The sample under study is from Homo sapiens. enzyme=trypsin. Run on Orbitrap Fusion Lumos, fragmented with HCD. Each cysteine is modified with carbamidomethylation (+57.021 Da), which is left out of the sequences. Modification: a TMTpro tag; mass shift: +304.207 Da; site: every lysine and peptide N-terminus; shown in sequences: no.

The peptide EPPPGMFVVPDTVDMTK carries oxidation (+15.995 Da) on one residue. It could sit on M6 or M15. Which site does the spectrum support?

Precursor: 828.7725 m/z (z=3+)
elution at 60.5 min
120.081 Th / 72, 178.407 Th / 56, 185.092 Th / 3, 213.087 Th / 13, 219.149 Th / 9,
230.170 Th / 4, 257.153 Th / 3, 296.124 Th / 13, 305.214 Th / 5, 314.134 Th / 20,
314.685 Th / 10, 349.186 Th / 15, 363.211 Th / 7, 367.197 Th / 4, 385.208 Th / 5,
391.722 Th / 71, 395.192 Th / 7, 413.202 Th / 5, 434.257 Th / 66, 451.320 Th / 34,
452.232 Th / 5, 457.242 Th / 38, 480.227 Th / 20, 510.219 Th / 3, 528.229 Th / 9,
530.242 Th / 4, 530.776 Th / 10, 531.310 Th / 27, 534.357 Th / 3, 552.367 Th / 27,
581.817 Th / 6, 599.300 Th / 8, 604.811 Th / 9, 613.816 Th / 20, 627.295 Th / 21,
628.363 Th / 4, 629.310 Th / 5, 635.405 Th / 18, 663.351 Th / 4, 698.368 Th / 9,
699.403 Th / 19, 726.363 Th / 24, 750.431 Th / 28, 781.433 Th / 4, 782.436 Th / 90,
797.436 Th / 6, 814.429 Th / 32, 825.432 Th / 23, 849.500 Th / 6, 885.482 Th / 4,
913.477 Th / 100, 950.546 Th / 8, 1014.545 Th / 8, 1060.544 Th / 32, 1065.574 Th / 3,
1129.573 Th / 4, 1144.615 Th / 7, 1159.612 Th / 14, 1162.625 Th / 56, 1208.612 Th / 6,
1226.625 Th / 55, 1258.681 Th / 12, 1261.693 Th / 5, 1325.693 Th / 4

Compatible with y4 at 814.429, b6 at 913.477 and y8 at 1226.625: M15. Not compatible: M6. site: M15 | peptide: EPPPGMFVVPDTVDM[+15.9949]TK.

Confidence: 99%
Annotation: 120.081: immonium F, 185.092: internal PD-CO, 213.087: internal PD, 296.124: internal PDT-H2O, 305.214: whole tag, 314.134: internal PDT, 349.186: internal PPPG, 413.202: internal VPDT, 434.257: b1, 451.320: y1, 480.227: internal PPPGM, 528.229: internal PDTVD, 530.242: internal PPGMF, 531.310: b2, 534.357: y2-H2O, 552.367: y2, 581.817: y8-CH4SO^2, 604.811: y8-H2O^2, 613.816: y8^2, 627.295: internal PPPGMF, 628.363: b3, 629.310: internal PPGMFV, 635.405: y3-CH4SO, 663.351: y9^2, 699.403: y3, 750.431: y4-CH4SO, 782.436: b5, 814.429: y4, 849.500: y5-CH4SO, 885.482: a6, 913.477: b6, 950.546: y6-CH4SO, 1014.545: y6, 1060.544: b7, 1065.574: y7-CH4SO, 1129.573: y7, 1159.612: b8, 1162.625: y8-CH4SO, 1208.612: y8-H2O, 1226.625: y8, 1258.681: b9, 1261.693: y9-CH4SO, 1325.693: y9